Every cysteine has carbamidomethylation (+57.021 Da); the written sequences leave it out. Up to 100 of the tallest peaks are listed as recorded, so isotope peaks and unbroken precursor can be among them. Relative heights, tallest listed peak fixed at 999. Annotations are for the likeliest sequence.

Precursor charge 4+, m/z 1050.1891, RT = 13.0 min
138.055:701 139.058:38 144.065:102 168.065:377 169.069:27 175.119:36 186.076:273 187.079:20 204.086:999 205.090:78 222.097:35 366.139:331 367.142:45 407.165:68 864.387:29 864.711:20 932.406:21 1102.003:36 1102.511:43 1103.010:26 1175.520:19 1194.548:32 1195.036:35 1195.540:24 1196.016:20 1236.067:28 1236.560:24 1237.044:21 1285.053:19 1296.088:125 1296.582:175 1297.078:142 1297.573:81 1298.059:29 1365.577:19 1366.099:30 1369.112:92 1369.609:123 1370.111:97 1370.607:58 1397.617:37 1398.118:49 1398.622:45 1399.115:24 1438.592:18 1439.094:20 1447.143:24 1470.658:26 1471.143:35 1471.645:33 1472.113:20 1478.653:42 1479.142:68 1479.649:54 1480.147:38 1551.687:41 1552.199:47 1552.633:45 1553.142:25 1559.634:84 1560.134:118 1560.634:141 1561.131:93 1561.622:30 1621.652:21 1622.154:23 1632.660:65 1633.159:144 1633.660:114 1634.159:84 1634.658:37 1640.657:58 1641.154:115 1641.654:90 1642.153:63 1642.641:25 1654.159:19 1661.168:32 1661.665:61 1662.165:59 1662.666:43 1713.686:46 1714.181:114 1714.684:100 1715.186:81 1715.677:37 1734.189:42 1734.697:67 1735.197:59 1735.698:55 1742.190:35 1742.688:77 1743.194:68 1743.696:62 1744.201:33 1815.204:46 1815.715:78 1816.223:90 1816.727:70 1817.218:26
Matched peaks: none
Candidate: none found
Observed mass: 4196.727 Da

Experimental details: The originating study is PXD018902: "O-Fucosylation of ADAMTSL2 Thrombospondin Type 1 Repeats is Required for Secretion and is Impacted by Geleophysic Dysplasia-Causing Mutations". Biological source: Mus musculus. The study maps glycan modifications on the thrombospondin type 1 repeats of ADAMTSL2, including O-fucosylation, glucose-fucose elongation, C-mannosylation and N-glycosylation. Recombinant mouse ADAMTSL2 (wild type or the geleophysic dysplasia mutant S641L) was expressed in HEK293T cells, purified and digested with trypsin or chymotrypsin for glycopeptide mass spectrometry. Digestion: trypsin. The instrument was Q Exactive, and the fragmentation method was HCD.